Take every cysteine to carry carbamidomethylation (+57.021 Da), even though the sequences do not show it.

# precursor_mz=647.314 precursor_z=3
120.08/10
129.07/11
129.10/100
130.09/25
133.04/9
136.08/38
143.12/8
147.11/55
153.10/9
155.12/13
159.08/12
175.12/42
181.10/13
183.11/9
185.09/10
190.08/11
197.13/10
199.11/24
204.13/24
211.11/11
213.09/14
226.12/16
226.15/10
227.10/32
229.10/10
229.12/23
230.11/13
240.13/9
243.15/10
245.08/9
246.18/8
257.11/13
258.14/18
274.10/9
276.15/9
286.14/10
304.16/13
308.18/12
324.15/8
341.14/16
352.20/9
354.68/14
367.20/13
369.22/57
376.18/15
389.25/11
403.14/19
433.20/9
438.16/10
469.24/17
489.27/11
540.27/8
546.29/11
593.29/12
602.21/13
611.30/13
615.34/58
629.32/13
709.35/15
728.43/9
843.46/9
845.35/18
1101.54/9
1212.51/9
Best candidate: (+26.02)-ETKPEPMEEDLPENKK (confidence 0.80)
Ions assigned:
120.08/10 ?
129.07/11 ?
129.10/100 y1-H2O
130.09/25 y1-NH3
133.04/9 ?
136.08/38 ?
143.12/8 ?
147.11/55 y1
153.10/9 ?
155.12/13 ?
159.08/12 ?
175.12/42 ?
181.10/13 ?
183.11/9 ?
185.09/10 ?
190.08/11 ?
197.13/10 ?
199.11/24 ?
204.13/24 ?
211.11/11 ?
213.09/14 ?
226.12/16 ?
226.15/10 ?
227.10/32 ?
229.10/10 ?
229.12/23 a2
230.11/13 ?
240.13/9 ?
243.15/10 ?
245.08/9 ?
246.18/8 ?
257.11/13 b2
258.14/18 ?
274.10/9 ?
276.15/9 ?
286.14/10 ?
304.16/13 ?
308.18/12 y5++
324.15/8 int. PEP
341.14/16 int. PEN
352.20/9 ?
354.68/14 b6++
367.20/13 b3-H2O
369.22/57 ?
376.18/15 ?
389.25/11 y3
403.14/19 ?
433.20/9 ?
438.16/10 ?
469.24/17 int. PENK
489.27/11 ?
540.27/8 ?
546.29/11 ?
593.29/12 b5-H2O
602.21/13 int. PMEED
611.30/13 b5
615.34/58 y5
629.32/13 ?
709.35/15 ?
728.43/9 y6
843.46/9 y7
845.35/18 ?
1101.54/9 y9
1212.51/9 b10

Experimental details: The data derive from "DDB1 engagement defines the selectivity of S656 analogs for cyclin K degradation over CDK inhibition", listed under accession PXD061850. Derived from Homo sapiens. The sample: strain: OCI-AML5; material: cells. The proteins underwent trypsin digestion. Measured on Q Exactive HF (HCD).